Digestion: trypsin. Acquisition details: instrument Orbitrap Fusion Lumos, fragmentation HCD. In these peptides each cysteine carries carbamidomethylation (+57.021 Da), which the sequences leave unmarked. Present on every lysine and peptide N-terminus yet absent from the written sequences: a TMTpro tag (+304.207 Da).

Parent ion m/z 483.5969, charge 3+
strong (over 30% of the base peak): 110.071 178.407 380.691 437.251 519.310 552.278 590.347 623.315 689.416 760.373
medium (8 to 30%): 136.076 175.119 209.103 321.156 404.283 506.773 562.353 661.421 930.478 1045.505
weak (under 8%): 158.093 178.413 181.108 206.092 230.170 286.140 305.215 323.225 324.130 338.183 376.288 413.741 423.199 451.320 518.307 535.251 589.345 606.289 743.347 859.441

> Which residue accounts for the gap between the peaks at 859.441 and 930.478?
The peaks are 71.037 apart, matching alanine (A) with residue mass 71.037.

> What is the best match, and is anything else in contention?
VDAVHADVYR
Probability correct: 99%

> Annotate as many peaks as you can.
175.119	y1+
338.183	y2+
437.251	y3+
552.278	y4+
623.315	y5+
760.373	y6+
380.691	y6++
859.441	y7+
930.478	y8+
1045.505	y9+
404.283	b1+
519.310	b2+
590.347	b3+
689.416	b4+
413.741	b5++
506.773	b7++
158.093	y1-NH3+
321.156	y2-NH3+
535.251	y4-NH3+
606.289	y5-NH3+
743.347	y6-NH3+
376.288	a1+
562.353	a3+
661.421	a4+
181.108	internal-HA-CO
209.103	internal-HA
286.140	internal-DAV
324.130	internal-HAD
423.199	internal-DAVH
110.071	imm H
136.076	imm Y
305.215	intact tag

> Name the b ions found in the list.
b1, b2, b3, b4, b5 and b7.

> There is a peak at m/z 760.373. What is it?
It is y6+ at m/z 760.373: the last 6 residues (HADVYR), charge 1+.